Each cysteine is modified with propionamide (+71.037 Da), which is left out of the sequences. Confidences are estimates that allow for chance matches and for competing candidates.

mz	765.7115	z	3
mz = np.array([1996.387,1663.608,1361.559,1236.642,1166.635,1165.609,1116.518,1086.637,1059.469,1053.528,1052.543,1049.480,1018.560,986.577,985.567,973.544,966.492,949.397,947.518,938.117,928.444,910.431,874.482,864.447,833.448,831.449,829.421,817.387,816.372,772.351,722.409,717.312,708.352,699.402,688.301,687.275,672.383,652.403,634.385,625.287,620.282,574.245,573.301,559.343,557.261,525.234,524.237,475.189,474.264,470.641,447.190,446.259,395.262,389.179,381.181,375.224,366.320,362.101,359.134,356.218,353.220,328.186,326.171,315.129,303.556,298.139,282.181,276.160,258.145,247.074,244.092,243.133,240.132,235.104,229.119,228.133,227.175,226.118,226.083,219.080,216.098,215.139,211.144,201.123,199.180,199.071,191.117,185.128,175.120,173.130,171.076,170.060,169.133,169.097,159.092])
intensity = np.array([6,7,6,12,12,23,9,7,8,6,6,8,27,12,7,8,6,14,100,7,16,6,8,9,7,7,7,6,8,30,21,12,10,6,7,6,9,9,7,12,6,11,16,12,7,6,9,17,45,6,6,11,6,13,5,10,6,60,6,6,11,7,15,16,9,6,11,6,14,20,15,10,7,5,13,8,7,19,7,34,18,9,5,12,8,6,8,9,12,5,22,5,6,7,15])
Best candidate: DMDLVE[+14.0157]VNEAFAPQYLAVEK
Estimated confidence: 0.90
Chemical formula: C103H159N23O34S
Mass error: -0.6 ppm
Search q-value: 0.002
Source protein: 3-ketoacyl-CoA thiolase, mitochondrial (ACAA2, Q3T0R7)
Residues: 313-332
Taxon: Bos taurus
Observed mass: 2294.113 Da
Stretches of unproven order: D1-M2, N8-E9, P13-Q14, E19-K20
Fragment ions: [(276.160, "y2"), (375.224, "y3"), (446.259, "y4"), (559.343, "y5"), (722.409, "y6"), (947.518, "y8"), (474.264, "y8²⁺"), (1018.560, "y9"), (1165.609, "y10"), (1236.642, "y11"), (247.074, "b2"), (362.101, "b3"), (475.189, "b4"), (574.245, "b5"), (717.312, "b6"), (816.372, "b7"), (1059.469, "b9"), (258.145, "y2-H2O"), (833.448, "y7-NH3"), (219.080, "a2"), (447.190, "a4"), (169.097, "internal AP"), (185.128, "internal LA"), (201.123, "internal DL-CO"), (215.139, "internal VE[+14.0157]-CO"), (216.098, "internal NE-CO"), (226.083, "internal NE-H2O"), (226.118, "internal PQ"), (229.119, "internal DL"), (243.133, "internal VE[+14.0157]"), (244.092, "internal NE"), (315.129, "internal NEA"), (328.186, "internal DLV"), (356.218, "internal LVE[+14.0157]"), (389.179, "internal PQY"), (573.301, "internal PQYLA")]

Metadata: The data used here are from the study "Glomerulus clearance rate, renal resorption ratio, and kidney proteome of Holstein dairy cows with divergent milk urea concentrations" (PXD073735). Organism: Bos taurus. Conditions of this sample: strain: German Holstein; material: kidney cortex and medulla; medium: total mixed ration, 15% crude protein. Peptides were generated by digestion with trypsin. The instrument was Q Exactive HF.